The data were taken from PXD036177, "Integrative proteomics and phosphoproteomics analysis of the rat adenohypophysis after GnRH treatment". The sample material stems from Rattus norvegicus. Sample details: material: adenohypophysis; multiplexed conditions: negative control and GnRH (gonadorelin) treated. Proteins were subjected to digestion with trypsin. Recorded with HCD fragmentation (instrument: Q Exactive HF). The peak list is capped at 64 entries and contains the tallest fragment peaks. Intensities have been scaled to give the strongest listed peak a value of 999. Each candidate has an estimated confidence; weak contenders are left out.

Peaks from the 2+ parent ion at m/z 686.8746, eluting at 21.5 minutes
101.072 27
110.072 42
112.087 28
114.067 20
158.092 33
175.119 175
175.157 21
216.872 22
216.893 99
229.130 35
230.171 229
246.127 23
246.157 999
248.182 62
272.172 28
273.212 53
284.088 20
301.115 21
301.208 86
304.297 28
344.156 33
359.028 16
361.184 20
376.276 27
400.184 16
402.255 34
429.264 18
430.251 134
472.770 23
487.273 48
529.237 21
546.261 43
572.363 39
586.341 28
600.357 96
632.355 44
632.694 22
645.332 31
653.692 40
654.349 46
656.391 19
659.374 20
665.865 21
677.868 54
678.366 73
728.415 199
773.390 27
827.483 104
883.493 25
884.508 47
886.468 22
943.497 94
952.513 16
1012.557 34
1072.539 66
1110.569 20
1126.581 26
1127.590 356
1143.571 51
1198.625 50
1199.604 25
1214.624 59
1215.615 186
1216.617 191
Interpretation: (tmt)-AEGLQVGQDAR
Assignment confidence: near certain, 99%
Monoisotopic mass: 1371.7309 Da | Intensity explained: 73% | Bond coverage: 10 of 10 | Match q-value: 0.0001 | Source protein: Ataxin 2-like (Atxn2l, A0A8J8XYP8) | Location: 1065-1075 | Taxon: Rattus norvegicus
Identified fragments: y2 at 246.157, b9 at 1127.590, cleaved tag at 230.171, b5 at 728.415, y1 at 175.119, b2 at 430.251, b6 at 827.483, b4 at 600.357, y9 at 943.497, b1 at 301.208, precursor-NH3^2 at 678.366, y10 at 1072.539, precursor-H2O^2 at 677.868, a1 at 273.212, b10 at 1198.625, b3 at 487.273, b7 at 884.508, y5 at 546.261, a4 at 572.363, y2-NH3 at 229.130, a2 at 402.255, b8 at 1012.557, y1-NH3 at 158.092, y3-NH3 at 344.156, y6 at 645.332, immonium R-NH3 at 112.087, immonium Q at 101.072, y7 at 773.390, y8 at 886.468, y5-NH3 at 529.237, int. GQD at 301.115, y3 at 361.184, b9-NH3 at 1110.569, int. VGQD at 400.184